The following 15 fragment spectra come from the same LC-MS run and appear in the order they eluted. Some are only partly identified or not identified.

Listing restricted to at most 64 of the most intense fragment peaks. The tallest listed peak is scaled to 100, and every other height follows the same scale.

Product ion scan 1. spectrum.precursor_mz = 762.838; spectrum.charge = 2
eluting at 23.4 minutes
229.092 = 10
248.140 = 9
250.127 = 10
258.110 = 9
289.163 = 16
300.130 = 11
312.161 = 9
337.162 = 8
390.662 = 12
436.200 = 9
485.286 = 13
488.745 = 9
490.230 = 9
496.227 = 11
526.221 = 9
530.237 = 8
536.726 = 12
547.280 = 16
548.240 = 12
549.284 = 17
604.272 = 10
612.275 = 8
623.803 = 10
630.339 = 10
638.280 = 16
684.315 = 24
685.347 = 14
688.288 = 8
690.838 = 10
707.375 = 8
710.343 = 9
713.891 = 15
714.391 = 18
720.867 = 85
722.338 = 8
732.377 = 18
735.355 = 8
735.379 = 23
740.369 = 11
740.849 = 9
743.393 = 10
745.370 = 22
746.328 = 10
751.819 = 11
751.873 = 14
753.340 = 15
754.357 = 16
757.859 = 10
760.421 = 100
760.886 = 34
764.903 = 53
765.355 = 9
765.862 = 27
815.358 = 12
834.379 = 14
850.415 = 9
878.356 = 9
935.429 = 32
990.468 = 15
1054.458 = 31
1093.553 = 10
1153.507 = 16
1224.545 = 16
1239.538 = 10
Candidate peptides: {"NNAASMTSNEDLEK picked at isotope +1": "80%"}
Labelled peaks: [(229.09, "b2"), (300.13, "b3"), (604.27, "y11-NH3++"), (753.34, "precursor-H2O++"), (834.38, "y7"), (935.43, "y8"), (1153.51, "y10"), (1224.55, "y11")]

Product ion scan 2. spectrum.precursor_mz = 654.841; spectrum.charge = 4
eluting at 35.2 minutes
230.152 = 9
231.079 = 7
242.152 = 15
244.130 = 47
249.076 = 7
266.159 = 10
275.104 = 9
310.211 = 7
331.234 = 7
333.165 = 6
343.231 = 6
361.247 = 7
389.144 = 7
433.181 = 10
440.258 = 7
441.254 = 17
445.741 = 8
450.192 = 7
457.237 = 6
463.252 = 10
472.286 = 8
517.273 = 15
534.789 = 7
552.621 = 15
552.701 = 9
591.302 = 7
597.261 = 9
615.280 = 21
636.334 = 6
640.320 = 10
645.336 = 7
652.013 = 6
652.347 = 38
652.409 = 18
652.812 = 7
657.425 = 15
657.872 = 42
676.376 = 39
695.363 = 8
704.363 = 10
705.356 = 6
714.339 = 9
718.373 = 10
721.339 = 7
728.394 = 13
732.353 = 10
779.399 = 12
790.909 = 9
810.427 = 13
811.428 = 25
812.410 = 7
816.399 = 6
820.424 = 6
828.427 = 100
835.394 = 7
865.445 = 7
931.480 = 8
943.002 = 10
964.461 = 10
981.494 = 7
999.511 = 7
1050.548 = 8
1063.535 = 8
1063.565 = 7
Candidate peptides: {"SPTM[Oxidation]SLVTKPSGQRPLEN[Deamidated]GFVTPR": "45%"}
Labelled peaks: [(433.18, "b4"), (472.29, "y4"), (517.27, "y9++"), (552.62, "y15+++"), (615.28, "b6-H2O"), (676.38, "y6"), (704.36, "a7"), (714.34, "b7-H2O"), (732.35, "b7"), (811.43, "y22+++"), (828.43, "y15++"), (943.00, "y17++"), (999.51, "b19++")]

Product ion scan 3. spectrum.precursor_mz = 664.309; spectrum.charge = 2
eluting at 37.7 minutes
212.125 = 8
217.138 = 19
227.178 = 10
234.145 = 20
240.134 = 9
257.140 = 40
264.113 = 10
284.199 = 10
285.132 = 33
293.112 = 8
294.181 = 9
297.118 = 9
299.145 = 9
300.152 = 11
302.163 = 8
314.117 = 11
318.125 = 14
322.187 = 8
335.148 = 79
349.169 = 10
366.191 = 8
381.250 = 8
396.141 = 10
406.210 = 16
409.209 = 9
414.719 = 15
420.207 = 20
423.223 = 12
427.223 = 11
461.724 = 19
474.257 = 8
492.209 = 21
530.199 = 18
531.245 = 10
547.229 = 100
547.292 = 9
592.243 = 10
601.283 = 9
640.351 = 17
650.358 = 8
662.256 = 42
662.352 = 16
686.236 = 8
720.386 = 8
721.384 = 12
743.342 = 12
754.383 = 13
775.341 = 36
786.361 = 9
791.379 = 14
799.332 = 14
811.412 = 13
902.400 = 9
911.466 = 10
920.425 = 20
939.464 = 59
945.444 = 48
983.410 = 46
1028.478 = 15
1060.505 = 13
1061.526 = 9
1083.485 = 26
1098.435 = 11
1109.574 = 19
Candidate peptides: {"MLYEEEIADSK": "90%"}
PTMs: none | Peptide ends: one end was not made by the enzyme
Labelled peaks: [(217.14, "a2"), (234.15, "y2"), (349.17, "y3"), (420.21, "y4"), (791.38, "y7"), (902.40, "y8-H2O"), (920.43, "y8"), (1083.49, "y9")]

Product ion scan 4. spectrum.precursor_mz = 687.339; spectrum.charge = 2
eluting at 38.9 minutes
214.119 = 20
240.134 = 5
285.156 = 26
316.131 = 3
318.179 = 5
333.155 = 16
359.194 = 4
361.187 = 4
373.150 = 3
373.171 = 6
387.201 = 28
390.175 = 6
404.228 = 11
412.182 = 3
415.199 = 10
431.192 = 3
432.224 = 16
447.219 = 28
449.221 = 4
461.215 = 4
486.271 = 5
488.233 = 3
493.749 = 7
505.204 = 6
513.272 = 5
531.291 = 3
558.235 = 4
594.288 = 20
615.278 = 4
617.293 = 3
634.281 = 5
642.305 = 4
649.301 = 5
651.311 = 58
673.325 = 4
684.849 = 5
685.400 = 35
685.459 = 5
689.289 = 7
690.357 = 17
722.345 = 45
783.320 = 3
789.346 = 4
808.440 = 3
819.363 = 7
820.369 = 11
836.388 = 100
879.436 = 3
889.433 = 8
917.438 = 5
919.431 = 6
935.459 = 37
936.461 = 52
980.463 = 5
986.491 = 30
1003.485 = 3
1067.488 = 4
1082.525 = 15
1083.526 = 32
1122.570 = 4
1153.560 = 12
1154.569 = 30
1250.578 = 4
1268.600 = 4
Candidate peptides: {"ESGLPGSIAEAADR picked at isotope +1": "30%"}
Labelled peaks: [(361.19, "y3"), (415.20, "y4-NH3"), (432.22, "y4"), (493.75, "y10++"), (615.28, "y6-NH3"), (889.43, "y9"), (986.49, "y10"), (1083.53, "b12")]

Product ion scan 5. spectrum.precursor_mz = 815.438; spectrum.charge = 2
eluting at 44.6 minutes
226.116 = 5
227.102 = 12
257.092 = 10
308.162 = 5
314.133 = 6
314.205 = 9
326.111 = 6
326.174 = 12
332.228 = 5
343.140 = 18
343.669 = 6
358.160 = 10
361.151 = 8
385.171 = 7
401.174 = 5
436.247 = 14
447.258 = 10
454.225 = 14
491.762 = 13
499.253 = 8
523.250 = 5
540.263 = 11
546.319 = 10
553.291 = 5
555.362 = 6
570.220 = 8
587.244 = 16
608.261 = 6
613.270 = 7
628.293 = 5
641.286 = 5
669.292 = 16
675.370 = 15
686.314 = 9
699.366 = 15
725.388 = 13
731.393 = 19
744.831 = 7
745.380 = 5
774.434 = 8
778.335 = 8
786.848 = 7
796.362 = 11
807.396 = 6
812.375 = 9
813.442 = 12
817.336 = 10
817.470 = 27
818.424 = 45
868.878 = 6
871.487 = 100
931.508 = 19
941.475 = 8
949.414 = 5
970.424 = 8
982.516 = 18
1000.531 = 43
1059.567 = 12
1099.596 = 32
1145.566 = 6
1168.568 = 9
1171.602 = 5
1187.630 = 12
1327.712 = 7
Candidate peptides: {"SLLEQQISPSSVVDK": "90%"}
PTMs: none | Peptide ends: one end was not made by the enzyme
Labelled peaks: [(314.21, "b3"), (553.29, "b5-H2O"), (699.37, "b6"), (731.39, "y7"), (818.42, "y8"), (931.51, "y9"), (1059.57, "y10"), (1187.63, "y11")]

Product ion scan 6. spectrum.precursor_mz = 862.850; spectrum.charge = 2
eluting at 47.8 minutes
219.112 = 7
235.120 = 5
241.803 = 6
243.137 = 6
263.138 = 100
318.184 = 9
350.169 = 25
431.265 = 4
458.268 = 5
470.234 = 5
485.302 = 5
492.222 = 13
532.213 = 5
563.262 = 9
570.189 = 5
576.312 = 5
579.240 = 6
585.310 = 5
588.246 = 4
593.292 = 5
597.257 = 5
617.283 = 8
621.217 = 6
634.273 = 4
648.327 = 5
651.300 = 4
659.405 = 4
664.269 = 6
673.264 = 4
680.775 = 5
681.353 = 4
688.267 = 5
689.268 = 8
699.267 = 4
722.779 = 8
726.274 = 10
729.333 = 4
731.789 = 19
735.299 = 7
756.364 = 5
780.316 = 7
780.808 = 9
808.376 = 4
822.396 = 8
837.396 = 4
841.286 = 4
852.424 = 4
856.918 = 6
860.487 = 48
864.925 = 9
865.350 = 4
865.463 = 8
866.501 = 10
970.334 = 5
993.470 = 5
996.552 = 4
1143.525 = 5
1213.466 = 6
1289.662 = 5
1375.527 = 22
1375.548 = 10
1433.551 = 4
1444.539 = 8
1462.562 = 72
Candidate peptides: {"KDDDHDDELEYSPF": "80%"}
Labelled peaks: [(263.14, "y2"), (350.17, "y3"), (688.27, "b11++"), (722.78, "b12-H2O++"), (726.27, "b6"), (731.79, "b12++"), (780.32, "b13++"), (841.29, "b7"), (970.33, "b8"), (1375.53, "b11"), (1444.54, "b12-H2O"), (1462.56, "b12")]

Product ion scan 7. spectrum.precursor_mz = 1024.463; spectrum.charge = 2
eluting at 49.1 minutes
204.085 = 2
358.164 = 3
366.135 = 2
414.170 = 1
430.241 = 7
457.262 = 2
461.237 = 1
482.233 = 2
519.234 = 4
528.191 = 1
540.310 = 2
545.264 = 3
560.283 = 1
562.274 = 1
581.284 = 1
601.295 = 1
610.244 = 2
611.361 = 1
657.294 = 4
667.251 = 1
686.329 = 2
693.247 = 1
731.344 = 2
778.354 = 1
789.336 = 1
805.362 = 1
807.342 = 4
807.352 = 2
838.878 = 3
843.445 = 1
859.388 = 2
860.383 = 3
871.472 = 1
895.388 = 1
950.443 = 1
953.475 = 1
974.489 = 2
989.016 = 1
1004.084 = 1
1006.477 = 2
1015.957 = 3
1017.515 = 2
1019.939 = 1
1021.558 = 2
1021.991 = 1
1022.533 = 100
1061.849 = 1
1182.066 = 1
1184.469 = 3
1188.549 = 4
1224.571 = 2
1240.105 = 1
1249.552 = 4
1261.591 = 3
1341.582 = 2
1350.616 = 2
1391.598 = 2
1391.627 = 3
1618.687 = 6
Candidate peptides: {"ATAEHFMATDIEWDPTGR": "75%"}
Labelled peaks: [(430.24, "y4"), (545.26, "y5"), (657.29, "b6"), (731.34, "y6"), (859.39, "b8"), (860.38, "y7"), (1015.96, "precursor-NH3++"), (1188.55, "b11"), (1391.63, "y12"), (1618.69, "b14")]

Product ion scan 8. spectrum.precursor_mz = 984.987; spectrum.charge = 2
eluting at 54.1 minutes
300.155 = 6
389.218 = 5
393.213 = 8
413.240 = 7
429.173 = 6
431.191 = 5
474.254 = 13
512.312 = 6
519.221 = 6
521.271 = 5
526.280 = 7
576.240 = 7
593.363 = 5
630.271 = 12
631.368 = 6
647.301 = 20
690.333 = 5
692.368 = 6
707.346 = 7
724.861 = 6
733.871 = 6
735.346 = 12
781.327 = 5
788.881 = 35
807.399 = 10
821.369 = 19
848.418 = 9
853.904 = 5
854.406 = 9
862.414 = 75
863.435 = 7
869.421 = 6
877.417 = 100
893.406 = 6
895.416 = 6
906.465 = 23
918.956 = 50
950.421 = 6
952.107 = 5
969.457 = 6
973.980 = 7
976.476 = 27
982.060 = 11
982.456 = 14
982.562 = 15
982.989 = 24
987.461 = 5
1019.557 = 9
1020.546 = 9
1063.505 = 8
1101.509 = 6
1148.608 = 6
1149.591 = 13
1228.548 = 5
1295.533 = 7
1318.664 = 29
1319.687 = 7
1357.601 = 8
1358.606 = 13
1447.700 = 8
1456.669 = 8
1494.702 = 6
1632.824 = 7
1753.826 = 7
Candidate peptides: {"TIPSLVEQMSFSSSPETK picked at isotope +1": "90%"}
PTMs: none
Labelled peaks: [(474.25, "y4"), (512.31, "b5"), (593.36, "b6-H2O"), (735.35, "y7"), (877.42, "y16++"), (969.46, "y9"), (1228.55, "y11"), (1357.60, "y12"), (1358.61, "y12 M+1"), (1456.67, "y13"), (1494.70, "b14"), (1753.83, "y16")]

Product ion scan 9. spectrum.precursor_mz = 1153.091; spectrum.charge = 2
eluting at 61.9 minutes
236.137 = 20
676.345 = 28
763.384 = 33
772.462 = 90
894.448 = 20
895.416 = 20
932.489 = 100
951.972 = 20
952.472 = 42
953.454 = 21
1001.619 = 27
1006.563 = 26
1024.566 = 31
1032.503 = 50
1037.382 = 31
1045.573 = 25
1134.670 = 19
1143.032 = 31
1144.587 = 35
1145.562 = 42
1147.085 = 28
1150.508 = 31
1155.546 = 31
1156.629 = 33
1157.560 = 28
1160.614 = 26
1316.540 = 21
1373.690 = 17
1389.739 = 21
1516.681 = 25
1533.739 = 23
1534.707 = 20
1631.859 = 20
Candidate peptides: {"LMTSELSGNVIDIC[Carbamidomethyl]PVGALTSK": "60%"}
Labelled peaks: [(772.46, "y8"), (932.49, "y9"), (1032.50, "b10"), (1045.57, "y10"), (1144.59, "precursor-NH3++"), (1160.61, "y11"), (1373.69, "b13"), (1516.68, "b14-NH3"), (1533.74, "b14")]

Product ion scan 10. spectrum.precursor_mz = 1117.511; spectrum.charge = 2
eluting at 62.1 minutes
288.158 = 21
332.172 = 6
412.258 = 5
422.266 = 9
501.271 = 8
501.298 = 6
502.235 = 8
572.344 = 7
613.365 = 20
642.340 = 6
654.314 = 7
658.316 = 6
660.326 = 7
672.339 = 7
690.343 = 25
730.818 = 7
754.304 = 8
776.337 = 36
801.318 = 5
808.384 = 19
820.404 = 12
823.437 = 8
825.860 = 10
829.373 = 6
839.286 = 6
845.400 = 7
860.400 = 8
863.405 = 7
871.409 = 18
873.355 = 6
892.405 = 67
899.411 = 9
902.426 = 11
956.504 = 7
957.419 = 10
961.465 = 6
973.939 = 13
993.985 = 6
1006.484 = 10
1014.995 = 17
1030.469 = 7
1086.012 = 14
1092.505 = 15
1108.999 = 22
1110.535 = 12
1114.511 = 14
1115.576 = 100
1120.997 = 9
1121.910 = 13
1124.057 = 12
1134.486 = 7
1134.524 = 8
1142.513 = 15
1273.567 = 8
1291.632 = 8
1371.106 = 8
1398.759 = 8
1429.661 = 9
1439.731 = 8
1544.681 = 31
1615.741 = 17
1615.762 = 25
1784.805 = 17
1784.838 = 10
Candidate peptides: {"SSLYPAAN[Deamidated]GVMPGFTDFSM[Oxidation]PK": "85%"}
PTMs: deamidation on N8 and oxidation on M19
Labelled peaks: [(288.16, "b3"), (672.34, "b7-H2O"), (690.34, "b7"), (892.41, "y17++"), (961.47, "b10"), (973.94, "y18++"), (1030.47, "y19++"), (1092.51, "b11"), (1109.00, "precursor-NH3++"), (1142.51, "y10"), (1273.57, "y11"), (1429.66, "y13"), (1544.68, "y14"), (1615.74, "y15")]

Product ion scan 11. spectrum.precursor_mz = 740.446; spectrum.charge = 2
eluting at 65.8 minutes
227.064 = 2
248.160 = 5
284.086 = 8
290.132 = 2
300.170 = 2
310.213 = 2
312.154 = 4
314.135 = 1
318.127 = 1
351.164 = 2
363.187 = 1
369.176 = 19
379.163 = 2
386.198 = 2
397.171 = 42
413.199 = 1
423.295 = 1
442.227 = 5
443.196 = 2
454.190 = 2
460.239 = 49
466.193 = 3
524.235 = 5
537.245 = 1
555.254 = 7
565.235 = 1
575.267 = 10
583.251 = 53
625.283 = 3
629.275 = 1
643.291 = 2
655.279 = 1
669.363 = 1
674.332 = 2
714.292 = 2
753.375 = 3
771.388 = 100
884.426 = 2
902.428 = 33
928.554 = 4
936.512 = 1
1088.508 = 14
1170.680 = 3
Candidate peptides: unidentified

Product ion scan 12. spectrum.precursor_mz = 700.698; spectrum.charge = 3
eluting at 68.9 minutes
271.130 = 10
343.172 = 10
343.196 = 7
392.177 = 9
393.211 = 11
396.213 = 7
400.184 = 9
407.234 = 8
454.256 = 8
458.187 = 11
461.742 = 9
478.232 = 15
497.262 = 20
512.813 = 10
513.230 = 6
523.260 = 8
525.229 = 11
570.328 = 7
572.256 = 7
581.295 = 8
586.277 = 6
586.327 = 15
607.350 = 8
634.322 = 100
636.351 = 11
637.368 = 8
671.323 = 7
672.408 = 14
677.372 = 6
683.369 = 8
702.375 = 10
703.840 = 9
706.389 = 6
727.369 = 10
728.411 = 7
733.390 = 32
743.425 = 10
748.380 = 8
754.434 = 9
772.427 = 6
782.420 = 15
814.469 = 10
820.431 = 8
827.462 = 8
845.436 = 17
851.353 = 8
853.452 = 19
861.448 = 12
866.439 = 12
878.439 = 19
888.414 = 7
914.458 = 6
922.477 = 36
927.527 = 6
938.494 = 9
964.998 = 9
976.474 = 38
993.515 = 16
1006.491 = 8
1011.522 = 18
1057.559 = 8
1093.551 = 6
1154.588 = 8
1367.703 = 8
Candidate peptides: {"GHVLDLFASALDQVGVAEMK": "90%"}
PTMs: none | Peptide ends: one end was not made by the enzyme
Labelled peaks: [(343.20, "internal-ASAL"), (400.18, "internal-DQVG"), (407.23, "b4"), (461.74, "b9-H2O++"), (478.23, "y4"), (497.26, "b10-H2O++"), (634.32, "y6"), (733.39, "y7"), (782.42, "b7"), (853.45, "b8"), (861.45, "y8"), (922.48, "b9-H2O"), (976.47, "y9"), (993.52, "b10-H2O"), (1011.52, "b10"), (1367.70, "b13")]

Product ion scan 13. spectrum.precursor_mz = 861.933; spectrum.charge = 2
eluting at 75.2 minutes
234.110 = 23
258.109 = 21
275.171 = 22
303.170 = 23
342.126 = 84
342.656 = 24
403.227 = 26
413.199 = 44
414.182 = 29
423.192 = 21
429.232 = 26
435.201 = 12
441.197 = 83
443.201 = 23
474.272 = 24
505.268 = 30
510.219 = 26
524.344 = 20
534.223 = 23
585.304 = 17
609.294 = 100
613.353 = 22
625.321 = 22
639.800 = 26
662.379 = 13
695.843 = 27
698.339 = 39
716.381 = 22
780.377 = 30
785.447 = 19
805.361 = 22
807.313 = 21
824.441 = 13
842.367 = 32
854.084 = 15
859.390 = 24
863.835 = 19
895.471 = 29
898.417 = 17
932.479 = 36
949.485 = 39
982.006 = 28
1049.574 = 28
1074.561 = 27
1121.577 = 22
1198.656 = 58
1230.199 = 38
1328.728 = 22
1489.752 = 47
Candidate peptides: {"[Delta:H(2)C(2)]-AEDVSVAEAIHEIVASG": "40%"}
Labelled peaks: [(234.11, "y3"), (342.13, "b3"), (423.19, "b4-H2O"), (441.20, "b4"), (510.22, "b5-H2O"), (609.29, "b6-H2O"), (695.84, "b13++"), (698.34, "b7"), (898.42, "b9"), (1489.75, "b14")]

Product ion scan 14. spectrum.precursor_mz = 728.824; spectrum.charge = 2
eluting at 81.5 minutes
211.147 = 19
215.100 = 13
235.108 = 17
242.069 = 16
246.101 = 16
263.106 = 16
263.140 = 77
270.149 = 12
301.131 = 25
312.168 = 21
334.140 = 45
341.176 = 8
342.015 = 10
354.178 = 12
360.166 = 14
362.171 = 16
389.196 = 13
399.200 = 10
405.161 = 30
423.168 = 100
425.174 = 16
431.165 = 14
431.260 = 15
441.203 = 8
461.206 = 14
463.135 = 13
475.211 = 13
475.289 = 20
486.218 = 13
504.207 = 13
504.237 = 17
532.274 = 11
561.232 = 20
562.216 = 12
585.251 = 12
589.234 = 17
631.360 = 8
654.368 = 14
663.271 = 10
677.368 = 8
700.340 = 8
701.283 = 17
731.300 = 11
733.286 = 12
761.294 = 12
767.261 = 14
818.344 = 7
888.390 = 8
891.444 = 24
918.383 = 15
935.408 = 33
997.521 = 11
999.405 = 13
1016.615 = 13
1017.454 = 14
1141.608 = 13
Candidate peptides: {"VDFAAMNWVC[Carbamidomethyl]PF": "99%"}
PTMs: carbamidomethylation on C10 | Peptide ends: one end was not made by the enzyme
Labelled peaks: [(215.10, "b2"), (263.14, "y2"), (334.14, "internal-DFA"), (362.17, "b3"), (405.16, "y3-H2O"), (423.17, "y3"), (504.24, "b5"), (918.38, "b8-NH3"), (935.41, "b8"), (1017.45, "b9-NH3")]

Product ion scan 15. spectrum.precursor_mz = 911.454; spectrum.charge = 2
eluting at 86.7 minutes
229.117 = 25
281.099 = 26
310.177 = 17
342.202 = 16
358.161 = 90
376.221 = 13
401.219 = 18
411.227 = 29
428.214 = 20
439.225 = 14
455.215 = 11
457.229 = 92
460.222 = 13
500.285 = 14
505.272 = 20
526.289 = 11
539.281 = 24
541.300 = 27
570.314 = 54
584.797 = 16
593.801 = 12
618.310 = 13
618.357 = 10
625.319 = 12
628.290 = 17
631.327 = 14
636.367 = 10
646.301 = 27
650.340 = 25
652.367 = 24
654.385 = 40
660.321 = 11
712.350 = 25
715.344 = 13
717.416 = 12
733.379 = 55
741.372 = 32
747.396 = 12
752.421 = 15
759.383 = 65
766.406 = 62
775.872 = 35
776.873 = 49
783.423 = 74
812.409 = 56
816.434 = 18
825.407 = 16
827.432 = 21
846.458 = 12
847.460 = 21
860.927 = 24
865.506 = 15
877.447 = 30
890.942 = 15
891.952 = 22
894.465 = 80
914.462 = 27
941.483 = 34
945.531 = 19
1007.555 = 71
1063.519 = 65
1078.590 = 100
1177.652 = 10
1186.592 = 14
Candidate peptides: {"VMQTWLPASTALLEMM": "80%"}
Labelled peaks: [(281.10, "y2"), (460.22, "b4"), (618.31, "a5"), (628.29, "b5-H2O"), (646.30, "b5"), (741.37, "b6-H2O"), (759.38, "b6"), (1063.52, "y10"), (1186.59, "b11")]

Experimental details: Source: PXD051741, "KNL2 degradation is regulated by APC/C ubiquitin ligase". Sample organism: Arabidopsis thaliana. The study asks how the kinetochore protein KNL2 is degraded in Arabidopsis and tests the role of the APC/C ubiquitin ligase. Tagged KNL2 was affinity-purified from Arabidopsis suspension cells, and the co-purified proteins were identified by gel-based LC-MS/MS to find interaction partners, including ubiquitin-pathway proteins. Experimental condition: extract: IgG bead affinity purification, in-gel tryptic digest. Protease: trypsin. Mass spectrometer: maXis.